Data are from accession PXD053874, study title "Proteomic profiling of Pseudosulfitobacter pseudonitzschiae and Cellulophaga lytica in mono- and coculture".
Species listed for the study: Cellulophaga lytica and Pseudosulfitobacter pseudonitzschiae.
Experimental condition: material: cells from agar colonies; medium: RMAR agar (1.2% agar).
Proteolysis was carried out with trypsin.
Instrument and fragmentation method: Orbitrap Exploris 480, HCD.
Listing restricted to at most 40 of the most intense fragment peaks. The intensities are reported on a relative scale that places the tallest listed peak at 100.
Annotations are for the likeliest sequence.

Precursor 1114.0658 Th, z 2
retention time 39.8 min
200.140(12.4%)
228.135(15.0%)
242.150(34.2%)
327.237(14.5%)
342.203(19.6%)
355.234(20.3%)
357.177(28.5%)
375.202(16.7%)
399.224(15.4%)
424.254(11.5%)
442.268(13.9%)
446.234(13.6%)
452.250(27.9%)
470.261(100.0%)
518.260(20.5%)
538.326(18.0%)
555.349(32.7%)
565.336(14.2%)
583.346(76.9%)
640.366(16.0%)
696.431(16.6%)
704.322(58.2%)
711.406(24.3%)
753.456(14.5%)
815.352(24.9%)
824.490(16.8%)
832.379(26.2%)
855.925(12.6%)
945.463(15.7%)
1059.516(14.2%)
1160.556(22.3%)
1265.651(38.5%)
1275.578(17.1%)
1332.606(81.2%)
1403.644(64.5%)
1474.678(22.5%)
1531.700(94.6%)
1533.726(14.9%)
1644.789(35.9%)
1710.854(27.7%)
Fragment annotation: 518.260 = y4; 704.322 = y6; 832.379 = y7; 945.463 = y8; 1059.516 = y9; 1160.556 = y10; 1275.578 = y11; 1332.606 = y12; 1403.644 = y13; 1474.678 = y14; 1531.700 = y15; 1644.789 = y16; 242.150 = b3; 355.234 = b4; 470.261 = b5; 583.346 = b6; 696.431 = b7; 753.456 = b8; 824.490 = b9; 815.352 = y7-NH3; 452.250 = b5-H2O; 565.336 = b6-H2O; 327.237 = a4; 442.268 = a5; 555.349 = a6; 200.140 = internal NI-CO; 228.135 = internal NI; 342.203 = internal LID; 399.224 = internal GLID
Suggested sequence: AGLIDILGAAGDTNIQGEDQQK
Certainty: very strong, 99%
Calculated mass: 2226.1128 Da
Error: +1.9 ppm
Matched intensity: 81%
Bonds covered: 15 of 21
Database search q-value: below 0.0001
Neutral mass: 2226.117 Da